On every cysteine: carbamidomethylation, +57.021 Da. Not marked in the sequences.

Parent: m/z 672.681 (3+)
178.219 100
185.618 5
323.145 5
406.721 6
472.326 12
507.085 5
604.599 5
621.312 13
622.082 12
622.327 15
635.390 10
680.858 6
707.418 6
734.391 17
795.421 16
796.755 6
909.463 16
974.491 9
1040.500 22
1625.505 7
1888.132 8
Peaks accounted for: [(472.326, "y(4)"), (635.390, "y(5)"), (795.421, "y(6)"), (909.463, "y(7)"), (1040.500, "y(8)"), (323.145, "b(3)"), (621.312, "b(6)"), (734.391, "b(7)")]
Top candidate: NAHLNALK[+114.0429]MNCYALIR, 99%
Monoisotopic mass: 2015.0193 Da
Cleavages seen: 8 of 15
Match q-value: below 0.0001
Protein: Condensin complex subunit 1 (NCAPD2, Q15021)
Residues: 111-126
Species: Homo sapiens
Neutral mass: 2015.021 Da

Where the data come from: The sample comes from Homo sapiens. Recorded for this sample: strain: HEK293T; material: cells; extract: K-ε-GG ubiquitin remnant peptide enrichment. Protease: trypsin. Mass spectrometer Orbitrap Fusion Lumos, fragmentation HCD.